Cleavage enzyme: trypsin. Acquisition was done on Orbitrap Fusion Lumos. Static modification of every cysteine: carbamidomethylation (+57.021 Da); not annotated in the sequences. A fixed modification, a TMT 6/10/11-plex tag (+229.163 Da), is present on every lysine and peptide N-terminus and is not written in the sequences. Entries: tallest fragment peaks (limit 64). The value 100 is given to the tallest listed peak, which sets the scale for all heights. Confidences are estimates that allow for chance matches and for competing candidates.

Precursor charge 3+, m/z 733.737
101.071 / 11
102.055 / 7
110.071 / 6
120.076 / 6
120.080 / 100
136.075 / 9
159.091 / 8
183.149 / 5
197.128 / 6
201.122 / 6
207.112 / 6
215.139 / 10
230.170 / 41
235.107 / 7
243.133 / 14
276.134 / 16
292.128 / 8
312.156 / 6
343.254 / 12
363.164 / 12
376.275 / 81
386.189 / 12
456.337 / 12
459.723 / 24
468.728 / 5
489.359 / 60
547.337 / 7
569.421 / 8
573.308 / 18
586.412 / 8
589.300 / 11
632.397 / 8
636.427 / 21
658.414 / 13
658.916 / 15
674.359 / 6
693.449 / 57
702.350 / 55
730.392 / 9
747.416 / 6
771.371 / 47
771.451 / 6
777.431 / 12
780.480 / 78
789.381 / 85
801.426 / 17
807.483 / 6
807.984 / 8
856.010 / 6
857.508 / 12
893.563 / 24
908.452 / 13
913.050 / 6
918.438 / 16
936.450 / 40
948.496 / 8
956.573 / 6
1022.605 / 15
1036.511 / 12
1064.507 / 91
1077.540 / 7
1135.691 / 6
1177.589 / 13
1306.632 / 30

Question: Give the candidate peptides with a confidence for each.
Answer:
- DDLESFQLEISGFLK - 99%

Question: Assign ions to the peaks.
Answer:
ion	m/z
imm(Q)	101.071
imm(E)	102.055
imm(F)	120.080
internal IS	201.122
internal SF-CO	207.112
internal LE-CO	215.139
cleaved tag	230.170
internal SF	235.107
internal LE	243.133
internal FQ	276.134
internal SGF	292.128
internal SFQ	363.164
y1	376.275
y2	489.359
b3	573.308
y3	636.427
a4	674.359
y4	693.449
b4	702.350
b5-H2O	771.371
y5	780.480
b5	789.381
y6	893.563
a6	908.452
b6-H2O	918.438
b6	936.450
y7	1022.605
a7	1036.511
b7	1064.507
y8	1135.691
b8	1177.589
b9	1306.632

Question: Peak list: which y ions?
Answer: y1, y2, y3, y4, y5, y6, y7 and y8.

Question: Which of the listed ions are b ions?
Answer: b3, b4, b5, b6, b7, b8 and b9.

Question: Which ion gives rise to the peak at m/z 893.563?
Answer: mz=893.563; ion=y6; description=the last 6 residues (ISGFLK), charge 1+